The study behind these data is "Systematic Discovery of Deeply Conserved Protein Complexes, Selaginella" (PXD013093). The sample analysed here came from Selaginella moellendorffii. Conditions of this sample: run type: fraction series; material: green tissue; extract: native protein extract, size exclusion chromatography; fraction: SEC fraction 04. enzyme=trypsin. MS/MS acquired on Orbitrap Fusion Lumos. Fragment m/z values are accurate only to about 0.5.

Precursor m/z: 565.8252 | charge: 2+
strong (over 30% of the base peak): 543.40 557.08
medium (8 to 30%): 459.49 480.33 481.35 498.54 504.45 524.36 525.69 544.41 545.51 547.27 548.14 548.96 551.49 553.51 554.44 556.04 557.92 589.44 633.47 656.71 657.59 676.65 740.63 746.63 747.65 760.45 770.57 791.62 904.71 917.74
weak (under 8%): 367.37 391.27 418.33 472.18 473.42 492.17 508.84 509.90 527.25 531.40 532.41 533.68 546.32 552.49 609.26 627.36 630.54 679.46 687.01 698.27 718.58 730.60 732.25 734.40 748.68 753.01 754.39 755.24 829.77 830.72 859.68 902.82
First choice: GLTILELTDR (very high, 99%)
Mods: none; Calculated monoisotopic mass: 1129.6343 Da; Precursor mass error: +1.4 ppm; Bond coverage: 5 of 9; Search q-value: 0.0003; Observed mass: 1129.636 Da
Explained peaks: 367.37 (b4-H2O), 391.27 (y3), 498.54 (b5), 504.45 (y4), 557.08 (precursor-H2O++), 633.47 (y5), 740.63 (b7), 746.63 (y6), 747.65 (y6 iso1), 859.68 (y7)